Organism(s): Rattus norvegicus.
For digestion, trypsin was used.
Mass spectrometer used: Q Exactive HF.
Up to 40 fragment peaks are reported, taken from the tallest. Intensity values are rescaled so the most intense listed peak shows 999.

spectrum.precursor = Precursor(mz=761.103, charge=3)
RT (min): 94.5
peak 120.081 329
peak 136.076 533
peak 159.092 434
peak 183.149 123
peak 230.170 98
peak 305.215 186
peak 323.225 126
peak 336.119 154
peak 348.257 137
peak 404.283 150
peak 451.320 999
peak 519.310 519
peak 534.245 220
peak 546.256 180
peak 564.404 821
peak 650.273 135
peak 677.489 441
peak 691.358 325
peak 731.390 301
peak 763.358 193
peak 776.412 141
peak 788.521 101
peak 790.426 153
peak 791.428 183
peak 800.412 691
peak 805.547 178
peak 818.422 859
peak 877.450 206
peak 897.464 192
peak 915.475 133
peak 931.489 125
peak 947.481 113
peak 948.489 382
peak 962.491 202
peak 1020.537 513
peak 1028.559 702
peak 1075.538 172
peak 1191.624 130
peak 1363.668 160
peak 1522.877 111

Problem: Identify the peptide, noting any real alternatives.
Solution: [TMTpro]-VDPDSPLYGDLQLLK[TMTpro], very strong

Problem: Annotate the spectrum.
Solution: immonium Y (136.076), whole tag (305.215), YGD internal (336.119), b1 (404.283), y1 (451.320), b2 (519.310), PLYGD internal (546.256), y2 (564.404), y3 (677.489), b4 (731.390), y4-NH3 (788.521), a5 (790.426), b5-H2O (800.412), y4 (805.547), b5 (818.422), b6-H2O (897.464), b6 (915.475), b7 (1028.559), b8 (1191.624), b10 (1363.668)